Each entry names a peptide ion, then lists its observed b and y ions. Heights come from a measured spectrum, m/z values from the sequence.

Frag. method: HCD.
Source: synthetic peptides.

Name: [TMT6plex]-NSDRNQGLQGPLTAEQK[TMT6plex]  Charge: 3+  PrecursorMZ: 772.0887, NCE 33
344.213;265 [b1]  351.690;206 [b4++]  376.276;941 [y1]  408.712;235 [b5++]  431.245;147 [b2]
472.741;88 [b6++]  501.252;441 [b7++]  504.334;912 [y2]  508.303;29 [y7++]  546.272;765 [b3]
557.794;235 [b8++]  621.823;588 [b9++]  633.377;676 [y3]  650.334;735 [b10++]  698.860;323 [b11++]
702.373;118 [b4]  704.414;1000 [y4]  755.402;412 [b12++]  805.462;941 [y5]  805.926;265 [b13++]
816.416;147 [b5]  841.445;88 [b14++]  884.997;265 [y14++]  905.966;206 [b15++]  918.546;206 [y6]
944.475;88 [b6]  969.995;88 [b16++]  986.026;88 [y16++]  1001.496;177 [b7]  1015.599;323 [y7]
1072.620;529 [y8]  1114.580;323 [b8]  1200.679;88 [y9]  1242.639;294 [b9]  1299.660;265 [b10]
1313.763;29 [y10]  1370.784;59 [y11]  1509.797;59 [b12]  1610.845;59 [b13]  1612.886;59 [y13]
1810.925;59 [b15]

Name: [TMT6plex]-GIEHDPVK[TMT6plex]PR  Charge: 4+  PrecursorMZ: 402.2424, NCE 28
175.119;20 [y1]  272.172;20 [y2]  275.855;30 [y5+++]  315.218;10 [y3++]  333.692;120 [b4++]
359.884;20 [y7+++]  364.753;20 [y4++]  391.206;490 [b5++]  400.276;50 [b2]  413.279;1000 [y5++]
470.793;70 [y6++]  529.318;200 [b3]  539.322;20 [y7++]

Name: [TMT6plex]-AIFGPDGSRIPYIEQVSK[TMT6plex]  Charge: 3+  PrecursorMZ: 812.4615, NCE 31
301.207;440 [b1]  376.276;140 [y1]  414.291;500 [b2]  463.308;300 [y2]  561.360;280 [b3]
562.376;200 [y3]  565.811;320 [b9++]  596.842;80 [y8++]  618.381;160 [b4]  622.353;120 [b10++]
690.435;180 [y4]  752.411;60 [b12++]  803.462;1000 [y12++]  808.954;40 [b13++]  819.477;100 [y5]
830.461;440 [b6]  873.475;120 [b14++]  909.502;80 [y14++]  932.561;40 [y6]  937.504;80 [b15++]
938.012;260 [y15++]  987.038;60 [b16++]  1011.547;260 [y16++]  1030.554;40 [b17++]  1068.089;140 [y17++]
1130.616;20 [b9]  1192.677;140 [y8]  1305.762;40 [y9]